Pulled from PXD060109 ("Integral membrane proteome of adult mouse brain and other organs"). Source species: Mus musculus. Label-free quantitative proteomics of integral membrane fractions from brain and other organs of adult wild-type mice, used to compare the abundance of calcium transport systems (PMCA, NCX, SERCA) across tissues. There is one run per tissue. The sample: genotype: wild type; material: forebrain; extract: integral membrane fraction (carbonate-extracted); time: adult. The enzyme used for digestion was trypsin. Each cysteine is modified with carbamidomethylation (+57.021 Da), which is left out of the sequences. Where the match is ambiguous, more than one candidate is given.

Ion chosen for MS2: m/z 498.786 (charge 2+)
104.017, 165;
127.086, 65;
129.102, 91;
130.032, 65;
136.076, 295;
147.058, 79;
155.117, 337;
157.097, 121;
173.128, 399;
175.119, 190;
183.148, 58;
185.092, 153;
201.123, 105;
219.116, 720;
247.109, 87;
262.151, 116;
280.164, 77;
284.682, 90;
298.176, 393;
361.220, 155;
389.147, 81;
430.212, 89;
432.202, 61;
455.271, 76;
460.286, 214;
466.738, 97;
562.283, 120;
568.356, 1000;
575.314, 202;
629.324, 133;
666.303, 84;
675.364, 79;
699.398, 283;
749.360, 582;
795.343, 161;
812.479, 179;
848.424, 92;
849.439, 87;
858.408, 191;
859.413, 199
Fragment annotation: 157.097: a2+ | 175.119: y1+ | 185.092: b2+ | 280.164: b3-H2O+ | 284.682: y5++ | 298.176: b3+ | 455.271: y8++ | 568.356: y5+ | 699.398: y6+ | 812.479: y7+
Best hit: SPLMPAKPR, 0.99
PTMs: none
Formula: C44H77N13O11S
Monoisotopic mass: 995.5586 Da
Matched intensity: 33%
Cleavages seen: 5 of 8
Protein: Myelin-associated oligodendrocyte basic protein (Mobp, Q9D2P8)
Species: Mus musculus